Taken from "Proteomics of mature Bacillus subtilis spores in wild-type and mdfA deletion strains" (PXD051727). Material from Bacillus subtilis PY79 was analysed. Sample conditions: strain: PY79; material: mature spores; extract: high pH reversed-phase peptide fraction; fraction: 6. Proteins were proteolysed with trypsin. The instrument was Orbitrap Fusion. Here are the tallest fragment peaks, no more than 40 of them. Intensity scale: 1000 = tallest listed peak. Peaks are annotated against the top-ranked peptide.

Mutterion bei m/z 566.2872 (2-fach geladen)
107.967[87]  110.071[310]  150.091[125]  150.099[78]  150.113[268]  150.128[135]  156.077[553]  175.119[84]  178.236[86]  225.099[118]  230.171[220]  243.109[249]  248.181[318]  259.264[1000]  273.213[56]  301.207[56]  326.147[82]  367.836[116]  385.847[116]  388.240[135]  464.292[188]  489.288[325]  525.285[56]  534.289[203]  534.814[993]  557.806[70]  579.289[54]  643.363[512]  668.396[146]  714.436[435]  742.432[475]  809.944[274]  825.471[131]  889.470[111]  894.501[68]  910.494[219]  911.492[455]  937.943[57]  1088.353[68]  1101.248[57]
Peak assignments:
156.077  y1
243.109  y2
301.207  b1
388.240  b2
489.288  b3
643.363  b5
742.432  b6
889.470  b7
225.099  y2-H2O
326.147  y3-CH4SO
579.289  y6-CH4SO
825.471  b7-CH4SO
273.213  a1
714.436  a6
534.289  parent-CH4SO++
110.071  imm. H
230.171  cleaved tag
What it could be:
1. [+229.1629]-ASTPGVM[+15.9949]SH, very high
Modifications: a TMT 6/10/11-plex tag on the N-terminus and oxidation on M7; Calculated monoisotopic mass: 1130.5593 Da; Precursor error: +0.5 ppm; Matched intensity: 44%; Taxon: Bacillus subtilis; Specificity: one end was not made by the enzyme